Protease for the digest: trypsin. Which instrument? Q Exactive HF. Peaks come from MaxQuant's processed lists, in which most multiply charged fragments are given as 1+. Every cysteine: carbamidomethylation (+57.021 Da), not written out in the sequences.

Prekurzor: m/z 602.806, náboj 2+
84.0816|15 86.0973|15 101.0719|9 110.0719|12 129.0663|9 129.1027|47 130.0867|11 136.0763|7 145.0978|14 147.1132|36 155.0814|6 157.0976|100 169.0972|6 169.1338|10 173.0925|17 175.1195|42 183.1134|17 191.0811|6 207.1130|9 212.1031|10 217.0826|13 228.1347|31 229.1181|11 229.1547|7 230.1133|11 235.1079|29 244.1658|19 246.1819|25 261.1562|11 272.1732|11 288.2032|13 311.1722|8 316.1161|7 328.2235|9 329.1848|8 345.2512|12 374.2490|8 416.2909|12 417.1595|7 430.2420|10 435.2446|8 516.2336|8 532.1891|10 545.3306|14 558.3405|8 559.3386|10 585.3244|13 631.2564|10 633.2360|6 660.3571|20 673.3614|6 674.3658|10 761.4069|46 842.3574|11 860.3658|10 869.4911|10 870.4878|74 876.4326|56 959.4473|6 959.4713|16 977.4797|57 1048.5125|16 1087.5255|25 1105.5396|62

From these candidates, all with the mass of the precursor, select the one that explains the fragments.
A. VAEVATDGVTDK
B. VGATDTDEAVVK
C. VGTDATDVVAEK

Answer: B
Per candidate, the matched b and y ions number 2 for A, 15 for B and 7 for C.

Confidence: 0.99
Assigned peaks:
84.0816  immonium K-NH3
101.0719  internal-GA-CO
129.0663  internal-GA
129.1027  a2
130.0867  y1-NH3
145.0978  internal-AT-CO
147.1132  y1
155.0814  internal-AT-H2O
157.0976  b2
173.0925  internal-AT
212.1031  internal-GAT-H2O
217.0826  internal-TD
228.1347  b3
229.1547  y2-NH3
230.1133  internal-GAT
246.1819  y2
311.1722  b4-H2O
316.1161  internal-DEA
328.2235  y3-NH3
329.1848  b4
345.2512  y3
416.2909  y4
417.1595  internal-TDEA
545.3306  y5
660.3571  y6
761.4069  y7
842.3574  b9-H2O
860.3658  b9
876.4326  y8
959.4713  y9-H2O
977.4797  y9
1048.5125  y10
1087.5255  y11-H2O
1105.5396  y11